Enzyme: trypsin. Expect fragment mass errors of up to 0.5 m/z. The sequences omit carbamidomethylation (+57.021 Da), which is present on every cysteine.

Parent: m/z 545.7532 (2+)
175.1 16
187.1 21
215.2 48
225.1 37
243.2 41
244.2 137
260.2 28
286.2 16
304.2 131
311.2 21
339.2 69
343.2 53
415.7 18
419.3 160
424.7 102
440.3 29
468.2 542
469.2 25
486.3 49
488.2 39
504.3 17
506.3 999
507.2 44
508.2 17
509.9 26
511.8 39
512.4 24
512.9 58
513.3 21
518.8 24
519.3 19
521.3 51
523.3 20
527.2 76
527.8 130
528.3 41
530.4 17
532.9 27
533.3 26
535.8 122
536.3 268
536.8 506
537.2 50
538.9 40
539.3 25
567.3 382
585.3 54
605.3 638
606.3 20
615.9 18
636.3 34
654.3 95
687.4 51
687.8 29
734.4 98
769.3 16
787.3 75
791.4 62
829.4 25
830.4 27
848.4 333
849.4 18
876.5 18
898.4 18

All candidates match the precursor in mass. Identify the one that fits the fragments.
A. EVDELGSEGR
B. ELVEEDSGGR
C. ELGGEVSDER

Choice C, ELGGEVSDER.

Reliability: 99%
Fragment assignments: {"y1": 175.1, "a2": 215.2, "b2-H2O": 225.1, "b2": 243.2, "y2": 304.2, "b4-H2O": 339.2, "y3": 419.3, "y8++": 424.7, "b5-H2O": 468.2, "b5-H2O 13C": 469.2, "b5": 486.3, "y4-H2O": 488.2, "y4": 506.3, "y4 13C": 507.2, "prec-H2O++": 536.8, "b6-H2O": 567.3, "b6": 585.3, "y5": 605.3, "y5 13C": 606.3, "b7-H2O": 654.3, "y6": 734.4, "b8-H2O": 769.3, "b8": 787.3, "y7": 791.4, "y8-H2O": 830.4, "y8": 848.4, "y8 13C": 849.4, "b9-H2O": 898.4}